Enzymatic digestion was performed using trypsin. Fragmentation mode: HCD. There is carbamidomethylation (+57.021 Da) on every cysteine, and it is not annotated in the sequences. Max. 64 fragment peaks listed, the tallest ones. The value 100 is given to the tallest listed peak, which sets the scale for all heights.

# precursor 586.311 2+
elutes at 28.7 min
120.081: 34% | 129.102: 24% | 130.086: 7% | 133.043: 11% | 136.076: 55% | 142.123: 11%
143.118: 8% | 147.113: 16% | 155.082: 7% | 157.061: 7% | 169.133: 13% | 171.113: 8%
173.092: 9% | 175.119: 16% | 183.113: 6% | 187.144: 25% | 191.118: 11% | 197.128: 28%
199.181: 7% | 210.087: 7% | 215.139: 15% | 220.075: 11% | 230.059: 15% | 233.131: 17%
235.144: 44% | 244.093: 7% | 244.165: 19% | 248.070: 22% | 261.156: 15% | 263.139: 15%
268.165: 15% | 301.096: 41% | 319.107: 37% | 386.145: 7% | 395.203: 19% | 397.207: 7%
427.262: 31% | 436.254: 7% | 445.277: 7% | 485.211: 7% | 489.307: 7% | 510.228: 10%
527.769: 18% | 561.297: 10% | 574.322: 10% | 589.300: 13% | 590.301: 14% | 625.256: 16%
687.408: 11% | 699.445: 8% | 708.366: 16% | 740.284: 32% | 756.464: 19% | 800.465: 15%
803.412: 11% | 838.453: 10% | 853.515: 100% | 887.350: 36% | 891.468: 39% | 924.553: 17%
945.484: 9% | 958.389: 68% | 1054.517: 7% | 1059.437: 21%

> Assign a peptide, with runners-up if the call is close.
CSAPGPIASLAK 0.99

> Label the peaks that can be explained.
853.515 -> y9, 301.096 -> b3-H2O, 319.107 -> b3, 427.262 -> y9(2+), 129.102 -> y1-H2O, 248.070 -> b2, 756.464 -> y8, 924.553 -> y10, 147.113 -> y1, 230.059 -> b2-H2O, 268.165 -> internal GPI, 133.043 -> a1, 220.075 -> a2, 699.445 -> y7, 436.254 -> internal PGPIA, 489.307 -> y5, 130.086 -> y1-NH3

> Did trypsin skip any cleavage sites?
Zero.

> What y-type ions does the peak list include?
y1, y5, y7, y8, y9 and y10.